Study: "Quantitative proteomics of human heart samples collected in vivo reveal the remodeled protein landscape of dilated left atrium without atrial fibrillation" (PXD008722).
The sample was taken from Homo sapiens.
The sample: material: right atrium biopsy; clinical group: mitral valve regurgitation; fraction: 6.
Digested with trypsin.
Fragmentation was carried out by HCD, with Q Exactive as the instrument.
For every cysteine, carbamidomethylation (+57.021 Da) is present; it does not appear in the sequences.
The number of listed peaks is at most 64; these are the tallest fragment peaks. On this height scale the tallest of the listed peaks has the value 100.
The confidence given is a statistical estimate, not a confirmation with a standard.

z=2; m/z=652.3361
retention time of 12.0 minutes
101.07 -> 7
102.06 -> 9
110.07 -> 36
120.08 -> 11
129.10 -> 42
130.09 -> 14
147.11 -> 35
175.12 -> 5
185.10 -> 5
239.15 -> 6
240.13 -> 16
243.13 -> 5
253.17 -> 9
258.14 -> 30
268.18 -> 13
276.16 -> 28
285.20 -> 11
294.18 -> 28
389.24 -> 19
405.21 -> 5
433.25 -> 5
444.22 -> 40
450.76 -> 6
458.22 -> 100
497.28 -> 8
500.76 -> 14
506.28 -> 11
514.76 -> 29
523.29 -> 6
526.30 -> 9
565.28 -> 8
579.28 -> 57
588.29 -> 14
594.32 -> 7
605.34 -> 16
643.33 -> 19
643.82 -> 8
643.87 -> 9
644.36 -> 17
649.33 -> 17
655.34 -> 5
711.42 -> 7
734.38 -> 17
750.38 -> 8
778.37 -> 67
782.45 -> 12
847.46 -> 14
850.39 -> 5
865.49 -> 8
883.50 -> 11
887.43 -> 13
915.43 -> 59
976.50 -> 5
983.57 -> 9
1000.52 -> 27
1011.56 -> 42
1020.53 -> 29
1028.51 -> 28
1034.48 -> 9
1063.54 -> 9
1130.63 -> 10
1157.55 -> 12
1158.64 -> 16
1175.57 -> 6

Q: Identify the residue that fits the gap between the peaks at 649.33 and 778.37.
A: Gap 129.04: glutamate (E), residue mass 129.04.

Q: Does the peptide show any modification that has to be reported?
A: The answer is no.

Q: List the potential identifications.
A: IRSYEEHLEK, almost certain, 99%

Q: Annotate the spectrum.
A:
458.22  b7 2+
778.37  b6
915.43  b7
579.28  b9 2+
129.10  y1-H2O
110.07  immonium H
147.11  y1
258.14  y2-H2O
514.76  b8 2+
1028.51  b8
276.16  y2
1000.52  a8
643.33  parent-H2O 2+
389.24  y3
649.33  b5
130.09  y1-NH3
887.43  a7
1157.55  b9
1034.48  y8
526.30  y4
102.06  immonium E
253.17  b2-NH3
750.38  a6
643.82  parent-NH3 2+
655.34  y5
243.13  internal LE
Likely interfering peptide: KRPETVATQFK, charge 2, m/z 652.87; its peaks: b2 285.20, y2 294.18, y4 523.29, y5 594.32, b6 711.42, b7 782.45, b8 883.50, b9 1011.56, y9 1020.53